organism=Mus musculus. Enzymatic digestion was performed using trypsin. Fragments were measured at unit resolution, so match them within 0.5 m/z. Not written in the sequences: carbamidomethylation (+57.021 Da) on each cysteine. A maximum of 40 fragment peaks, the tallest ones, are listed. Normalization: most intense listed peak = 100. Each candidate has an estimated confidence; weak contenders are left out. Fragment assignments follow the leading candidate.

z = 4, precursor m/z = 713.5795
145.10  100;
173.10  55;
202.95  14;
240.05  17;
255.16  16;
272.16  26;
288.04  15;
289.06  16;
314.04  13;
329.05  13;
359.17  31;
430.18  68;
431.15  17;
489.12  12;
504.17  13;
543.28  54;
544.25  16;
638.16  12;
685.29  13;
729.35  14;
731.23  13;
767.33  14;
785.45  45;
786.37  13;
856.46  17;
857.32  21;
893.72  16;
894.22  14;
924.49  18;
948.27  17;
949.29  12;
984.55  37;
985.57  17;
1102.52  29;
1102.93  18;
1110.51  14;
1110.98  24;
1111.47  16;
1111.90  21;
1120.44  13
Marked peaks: 272.16 = y2 +PR; 359.17 = y3 +S; 430.18 = y4 +A; 543.28 = y5 +L; 785.45 = y8 +GGQ; 856.46 = y9 +A; 984.55 = y10 +Q; 1110.98 = y20^2+; 173.10 = b2 +TA; 288.04 = b3 +D; 504.17 = b5 +SE; 729.35 = b7 +KP; 1120.44 = b10 +FED; 255.16 = y2-17; 145.10 = a2; 767.33 = y14^2+ or y8-18; 431.15 = y4 M+1; 544.25 = y5 M+1; 786.37 = y8 M+1; 985.57 = y10 M+1
Leading candidate: TADSEKPFEDAQEMCKQAGGQLASPR (prob. 99%)
Theoretical neutral mass: 2850.2913 Da | Mass error: -0.8 ppm | Intensity explained: 65% | Protein match: Pulmonary surfactant-associated protein D (Sftpd, P50404) | Species: Mus musculus | Measured neutral mass: 2850.289 Da | Order not fixed by the main ion series: T1-A2, S4-E5, F8-D10, A11-K16, G19-Q21, P25-R26